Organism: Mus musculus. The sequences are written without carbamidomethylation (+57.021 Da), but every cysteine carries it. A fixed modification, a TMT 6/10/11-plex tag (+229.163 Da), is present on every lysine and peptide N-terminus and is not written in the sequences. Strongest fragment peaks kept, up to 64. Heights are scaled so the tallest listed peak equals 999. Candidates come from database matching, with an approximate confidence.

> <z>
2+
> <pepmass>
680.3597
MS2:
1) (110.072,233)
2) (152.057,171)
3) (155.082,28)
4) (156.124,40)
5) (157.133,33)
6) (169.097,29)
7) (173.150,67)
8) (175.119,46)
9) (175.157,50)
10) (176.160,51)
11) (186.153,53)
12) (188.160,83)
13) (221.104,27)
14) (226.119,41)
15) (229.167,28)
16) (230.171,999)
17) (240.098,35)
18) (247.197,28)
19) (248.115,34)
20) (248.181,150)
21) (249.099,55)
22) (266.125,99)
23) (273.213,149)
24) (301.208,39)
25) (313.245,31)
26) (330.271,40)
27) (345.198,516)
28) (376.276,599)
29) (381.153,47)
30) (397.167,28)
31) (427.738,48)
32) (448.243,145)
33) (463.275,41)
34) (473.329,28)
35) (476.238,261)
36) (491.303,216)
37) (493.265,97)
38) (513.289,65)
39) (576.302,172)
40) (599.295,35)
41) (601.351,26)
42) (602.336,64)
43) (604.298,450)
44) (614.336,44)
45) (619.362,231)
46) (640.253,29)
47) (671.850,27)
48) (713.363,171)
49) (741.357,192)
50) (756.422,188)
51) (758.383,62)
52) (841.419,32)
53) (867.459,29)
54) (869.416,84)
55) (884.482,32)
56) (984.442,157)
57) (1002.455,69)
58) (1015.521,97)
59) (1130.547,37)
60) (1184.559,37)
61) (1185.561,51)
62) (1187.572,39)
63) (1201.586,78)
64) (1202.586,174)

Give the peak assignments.
376.276 (y1 +K) | 491.303 (y2 +N(deam)) | 619.362 (y3 +Q) | 756.422 (y4 +H) | 884.482 (y5 +Q) | 1015.521 (y6 +M) | 345.198 (b1 +N(deam)) | 476.238 (b2 +M) | 604.298 (b3 +Q) | 741.357 (b4 +H) | 869.416 (b5 +Q) | 984.442 (b6 +N(deam)) | 601.351 (y3-H2O) | 602.336 (y3-NH3) | 867.459 (y5-NH3) | 448.243 (a2) | 576.302 (a3) | 713.363 (a4) | 841.419 (a5) | 671.850 (p-NH3++) | 266.125 (int QH) | 381.153 (int HQN(deam)) | 397.167 (int MQH) | 110.072 (imm(H)) | 230.171 (tag ion)

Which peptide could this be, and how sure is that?
N(deam)MQHQN(deam)K
How sure: confident

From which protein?
Transmembrane and coiled-coil domain-containing protein 3 (Tmco3, Q8BH01), residues 169 to 175.

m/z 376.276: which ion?
At m/z 376.276 the ion is y1, which denotes the last residue (K), charge 1+.

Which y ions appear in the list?
y1, y2, y3, y4, y5 and y6.

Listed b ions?
b1, b2, b3, b4, b5 and b6.